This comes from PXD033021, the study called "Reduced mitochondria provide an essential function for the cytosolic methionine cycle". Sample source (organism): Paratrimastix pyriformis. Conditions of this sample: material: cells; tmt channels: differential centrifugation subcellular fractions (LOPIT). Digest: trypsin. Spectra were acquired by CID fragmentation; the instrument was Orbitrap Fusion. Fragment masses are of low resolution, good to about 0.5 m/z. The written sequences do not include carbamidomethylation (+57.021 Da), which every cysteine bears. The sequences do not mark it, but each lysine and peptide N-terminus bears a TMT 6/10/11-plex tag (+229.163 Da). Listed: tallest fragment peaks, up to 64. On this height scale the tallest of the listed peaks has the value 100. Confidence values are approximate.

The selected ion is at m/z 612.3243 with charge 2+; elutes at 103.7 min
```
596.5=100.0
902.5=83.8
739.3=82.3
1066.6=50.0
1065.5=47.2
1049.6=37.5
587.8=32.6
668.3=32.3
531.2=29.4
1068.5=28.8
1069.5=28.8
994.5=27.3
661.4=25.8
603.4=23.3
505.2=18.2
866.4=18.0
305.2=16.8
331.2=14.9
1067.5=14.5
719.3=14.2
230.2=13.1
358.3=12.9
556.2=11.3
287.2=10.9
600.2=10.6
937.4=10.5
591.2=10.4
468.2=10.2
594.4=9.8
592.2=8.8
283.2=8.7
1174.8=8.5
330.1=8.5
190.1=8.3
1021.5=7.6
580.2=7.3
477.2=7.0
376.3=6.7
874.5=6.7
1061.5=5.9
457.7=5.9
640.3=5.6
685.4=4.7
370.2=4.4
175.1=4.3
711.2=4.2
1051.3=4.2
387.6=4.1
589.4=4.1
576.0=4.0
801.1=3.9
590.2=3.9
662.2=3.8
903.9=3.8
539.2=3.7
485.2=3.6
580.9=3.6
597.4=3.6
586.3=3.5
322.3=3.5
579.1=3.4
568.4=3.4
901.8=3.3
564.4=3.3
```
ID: GAFYAYFR
How sure: 0.99
Other possibilities: none
Formula: C58[13C]4H83N12[15N]O13
Calculated monoisotopic mass: 1222.6338 Da
Share of listed intensity explained: 43%
Cleavages seen: 7 of 7
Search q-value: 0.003
Protein's organism: Paratrimastix pyriformis
Specificity: one end was not made by the enzyme
Interpreted peaks:
| m/z | ion |
|---|---|
| 902.5 | b6 |
| 739.3 | b5 |
| 1049.6 | b7 |
| 668.3 | b4 |
| 603.4 | p-H2O++ |
| 505.2 | b3 |
| 866.4 | y6 |
| 305.2 | y2-NH3 |
| 719.3 | y5 |
| 358.3 | b2 |
| 556.2 | y4 |
| 287.2 | b1 |
| 937.4 | y7 |
| 468.2 | y3-NH3 |
| 330.1 | a2 |
| 1021.5 | a7 |
| 477.2 | a3 |
| 874.5 | a6 |
| 640.3 | a4 |
| 175.1 | y1 |
| 539.2 | y4-NH3 |
| 485.2 | y3 |